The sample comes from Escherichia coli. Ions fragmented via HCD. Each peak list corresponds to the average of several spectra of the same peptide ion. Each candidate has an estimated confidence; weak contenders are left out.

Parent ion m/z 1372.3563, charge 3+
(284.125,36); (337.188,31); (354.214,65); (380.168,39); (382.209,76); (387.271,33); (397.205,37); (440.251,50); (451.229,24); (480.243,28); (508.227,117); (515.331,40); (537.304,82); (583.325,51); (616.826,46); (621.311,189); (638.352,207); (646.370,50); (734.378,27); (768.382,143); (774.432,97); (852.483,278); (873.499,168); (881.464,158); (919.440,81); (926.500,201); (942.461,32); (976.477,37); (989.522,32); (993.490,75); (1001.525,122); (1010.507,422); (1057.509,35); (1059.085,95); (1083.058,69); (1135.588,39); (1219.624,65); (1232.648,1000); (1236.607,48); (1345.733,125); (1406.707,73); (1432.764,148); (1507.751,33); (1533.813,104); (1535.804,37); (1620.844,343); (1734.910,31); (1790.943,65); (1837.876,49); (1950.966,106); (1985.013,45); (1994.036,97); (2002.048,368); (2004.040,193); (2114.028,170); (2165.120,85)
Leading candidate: NQHQIFLEPEGLTSNEIYPNGISTSLPFDVQMQIVR
Chance of being right: 99%
Modifications: none; Formula: C183H284N48O58S; Theoretical neutral mass: 4114.0470 Da; Cleavages seen: 24 of 35; Source protein: tRNA uridine 5-carboxymethylaminomethyl modification enzyme MnmG (mnmG, P0A6U3); Residues: 291-326; Species: Escherichia coli
Matched peaks:
(284.125,36) PEG internal; (337.188,31) unassigned; (354.214,65) unassigned; (380.168,39) b3; (382.209,76) PNGI internal; (387.271,33) y3; (397.205,37) PEGL internal; (440.251,50) unassigned; (451.229,24) unassigned; (480.243,28) unassigned; (508.227,117) b4; (515.331,40) y4; (537.304,82) unassigned; (583.325,51) unassigned; (616.826,46) y10²⁺; (621.311,189) b5; (638.352,207) unassigned; (646.370,50) y5; (734.378,27) unassigned; (768.382,143) b6; (774.432,97) y6; (852.483,278) unassigned; (873.499,168) y7; (881.464,158) b7; (919.440,81) b16²⁺; (926.500,201) unassigned; (942.461,32) unassigned; (976.477,37) unassigned; (989.522,32) unassigned; (993.490,75) unassigned; (1001.525,122) y18²⁺; (1010.507,422) b8; (1057.509,35) b18²⁺; (1059.085,95) unassigned; (1083.058,69) y19²⁺; (1135.588,39) y9; (1219.624,65) unassigned; (1232.648,1000) y10; (1236.607,48) b10; (1345.733,125) y11; (1406.707,73) b12; (1432.764,148) y12; (1507.751,33) b13; (1533.813,104) y13; (1535.804,37) unassigned; (1620.844,343) y14; (1734.910,31) unassigned; (1790.943,65) y16; (1837.876,49) b16; (1950.966,106) b17; (1985.013,45) y18-NH3; (1994.036,97) unassigned; (2002.048,368) y18; (2004.040,193) unassigned; (2114.028,170) b18; (2165.120,85) y19